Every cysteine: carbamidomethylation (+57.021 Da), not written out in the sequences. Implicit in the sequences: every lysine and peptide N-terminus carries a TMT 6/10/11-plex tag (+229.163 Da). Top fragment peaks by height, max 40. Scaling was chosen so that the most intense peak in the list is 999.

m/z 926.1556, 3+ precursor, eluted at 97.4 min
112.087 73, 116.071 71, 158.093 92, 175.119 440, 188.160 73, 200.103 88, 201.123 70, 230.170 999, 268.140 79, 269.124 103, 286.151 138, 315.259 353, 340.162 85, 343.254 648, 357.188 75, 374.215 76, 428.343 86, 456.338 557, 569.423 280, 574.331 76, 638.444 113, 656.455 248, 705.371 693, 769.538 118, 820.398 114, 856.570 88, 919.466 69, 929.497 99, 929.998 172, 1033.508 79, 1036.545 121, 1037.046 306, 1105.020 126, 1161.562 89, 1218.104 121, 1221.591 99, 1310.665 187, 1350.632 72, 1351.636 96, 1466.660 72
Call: LLISLSQGNRDESTNVDMSLAQR
How sure: confident, 99%
Modifications: only the fixed ones | Molecular formula: C112[13C]4H199N34[15N]O41S | Calculated mass: 2775.4388 Da | Precursor error: +2.2 ppm | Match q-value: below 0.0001 | Species: Homo sapiens
Annotation: 112.09 immonium R-NH3; 158.09 y1-NH3; 175.12 y1; 200.10 internal AQ; 201.12 internal IS; 230.17 whole tag; 286.15 y2-NH3; 315.26 a1; 343.25 b1; 357.19 y3-NH3; 374.22 y3; 428.34 a2; 456.34 b2; 569.42 b3; 574.33 y5; 638.44 b4-H2O; 656.46 b4; 705.37 y6; 769.54 b5; 820.40 y7; 856.57 b6; 919.47 y8; 929.50 b15++; 930.00 b15++ isotope; 1033.51 y9; 1036.55 b17++; 1221.59 y11; 1350.63 y12; 1351.64 y12 isotope

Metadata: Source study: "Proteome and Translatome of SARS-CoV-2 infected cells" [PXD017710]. The sample was sourced from Homo sapiens. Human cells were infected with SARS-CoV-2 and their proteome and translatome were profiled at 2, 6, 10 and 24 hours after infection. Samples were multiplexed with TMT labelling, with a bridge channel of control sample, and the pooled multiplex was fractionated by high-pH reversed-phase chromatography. Sample conditions: run type: fraction series; material: cells; fraction: 6. The digest was prepared with trypsin. MS/MS on Q Exactive HF, fragmentation by HCD.